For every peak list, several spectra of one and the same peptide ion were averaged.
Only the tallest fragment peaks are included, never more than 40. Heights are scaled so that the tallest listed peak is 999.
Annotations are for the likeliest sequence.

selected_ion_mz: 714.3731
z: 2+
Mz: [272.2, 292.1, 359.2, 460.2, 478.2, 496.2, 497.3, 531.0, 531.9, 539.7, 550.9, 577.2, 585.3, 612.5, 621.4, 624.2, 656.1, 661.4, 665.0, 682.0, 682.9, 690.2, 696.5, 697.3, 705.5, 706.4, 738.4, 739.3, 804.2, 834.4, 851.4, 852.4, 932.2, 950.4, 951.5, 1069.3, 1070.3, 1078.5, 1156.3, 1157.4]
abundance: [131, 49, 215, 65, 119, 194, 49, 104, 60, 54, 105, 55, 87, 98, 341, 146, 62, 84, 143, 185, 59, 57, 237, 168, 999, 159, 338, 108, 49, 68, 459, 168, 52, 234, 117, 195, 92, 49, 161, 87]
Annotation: 272.2 y2 +PR | 359.2 y3 +S | 496.2 y4 +H | 624.2 y5 +Q | 738.4 y6 +N | 851.4 y7 +L | 950.4 y8 +V | 1078.5 y9 +Q | 539.7 y9++ | 621.4 y10++ +Y | 665.0 y11++ +S | 478.2 b4 | 577.2 b5 +V | 690.2 b6 +L | 804.2 b7 +N | 1069.3 b9 +QH | 1156.3 b10 +S | 834.4 y7-NH3 | 612.5 y10-H2O++ | 460.2 b4-H2O | 705.5 p-H2O++ | 497.3 y4 isotope | 739.3 y6 isotope | 852.4 y7 isotope | 951.5 y8 isotope | 1070.3 b9 isotope | 1157.4 b10 isotope
Sequences that fit: {"VSYQVLNQHSPR": "firm, 99%"}
Modifications: none | Molecular formula: C62H98N20O19 | Intensity explained: 77% | Bonds covered: 10 of 11

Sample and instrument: The sample comes from Escherichia coli. The method of fragmentation was CID. Low-resolution MS/MS; allow 0.5 m/z on fragment masses.